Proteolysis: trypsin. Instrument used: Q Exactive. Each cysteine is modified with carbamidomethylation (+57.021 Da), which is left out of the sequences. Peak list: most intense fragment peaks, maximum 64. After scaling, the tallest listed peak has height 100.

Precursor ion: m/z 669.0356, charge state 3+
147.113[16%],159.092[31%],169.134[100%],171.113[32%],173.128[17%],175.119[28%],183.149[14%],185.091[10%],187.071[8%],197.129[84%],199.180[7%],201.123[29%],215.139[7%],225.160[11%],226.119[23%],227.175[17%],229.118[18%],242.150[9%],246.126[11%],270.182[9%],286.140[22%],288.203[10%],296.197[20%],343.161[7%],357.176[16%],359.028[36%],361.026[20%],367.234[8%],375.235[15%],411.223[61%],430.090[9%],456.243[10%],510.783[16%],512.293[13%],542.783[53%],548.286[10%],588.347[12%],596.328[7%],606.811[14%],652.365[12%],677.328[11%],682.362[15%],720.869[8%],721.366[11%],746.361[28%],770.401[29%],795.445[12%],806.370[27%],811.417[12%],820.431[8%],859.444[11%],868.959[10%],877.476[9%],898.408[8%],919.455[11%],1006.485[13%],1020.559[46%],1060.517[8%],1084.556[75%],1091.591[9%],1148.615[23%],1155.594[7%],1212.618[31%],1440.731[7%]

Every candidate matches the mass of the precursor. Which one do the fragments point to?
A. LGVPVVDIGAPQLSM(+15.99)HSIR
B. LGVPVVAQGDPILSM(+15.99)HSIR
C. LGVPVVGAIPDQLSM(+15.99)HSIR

LGVPVVDIGAPQLSM(+15.99)HSIR, candidate A. Matching b and y ions: 17 for A, 12 for B and 12 for C.

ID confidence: 0.99
Fragment assignments: 1084.556 is y_9, 411.223 is int(PVVD), 542.783 is y_9++, 1020.559 is y_9-CH4SO, 171.113 is b_2, 1212.618 is y_11, 770.401 is y_14++, 746.361 is y_6, 175.119 is y_1, 226.119 is int(GAP), 1148.615 is y_11-CH4SO, 286.140 is int(DIG), 296.197 is int(VPV), 357.176 is int(DIGA), 510.783 is y_9-CH4SO++, 682.362 is y_6-CH4SO, 375.235 is y_3, 606.811 is y_11++, 512.293 is y_4, 795.445 is y_7-CH4SO, 811.417 is y_15-NH3++, 859.444 is y_7, 721.366 is y_13++ isotope, 288.203 is y_2, 270.182 is b_3, 1091.591 is y_10-CH4SO, 242.150 is int(IGA), 720.869 is y_13++, 367.234 is b_4, 1440.731 is y_13, 1155.594 is y_10